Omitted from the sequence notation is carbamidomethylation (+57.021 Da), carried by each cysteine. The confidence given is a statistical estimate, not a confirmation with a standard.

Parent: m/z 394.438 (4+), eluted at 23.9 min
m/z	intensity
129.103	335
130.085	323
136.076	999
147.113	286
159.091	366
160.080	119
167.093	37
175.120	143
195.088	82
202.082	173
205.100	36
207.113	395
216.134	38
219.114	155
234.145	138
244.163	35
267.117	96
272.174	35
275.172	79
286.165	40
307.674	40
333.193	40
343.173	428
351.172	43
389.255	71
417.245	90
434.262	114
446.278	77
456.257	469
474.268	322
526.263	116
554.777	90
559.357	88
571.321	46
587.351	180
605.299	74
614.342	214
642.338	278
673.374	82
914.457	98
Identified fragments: y1 +K 147.113 | y2 +S 234.145 | y4 +SL 434.262 | y5 +H 571.321 | y5++ 286.165 | y8 +DEV 914.457 | y9++ +H 526.263 | y10++ +G 554.777 | y11++ +T 605.299 | y1-H2O 129.103 | y1-NH3 130.085 | y2-H2O 216.134 | a2 207.113 | GH-CO internal 167.093 | GH internal 195.088 | immonium Y 136.076
Likeliest peptide: AYMTGHDEVHSLSK (0.99)
Mods: none; Calculated monoisotopic mass: 1573.7195 Da; Backbone bonds with an ion: 8 of 13; Source protein: Saccharopine dehydrogenase family protein (BruAb1_0361, Q57F24); Residues: 235-248; Measured neutral mass: 1573.723 Da

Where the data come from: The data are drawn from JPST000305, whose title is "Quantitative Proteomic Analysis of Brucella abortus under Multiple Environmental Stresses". Sample from Brucella abortus. The sample: strain: 104-M; material: cells. The protease used was trypsin. Recorded on Q Exactive.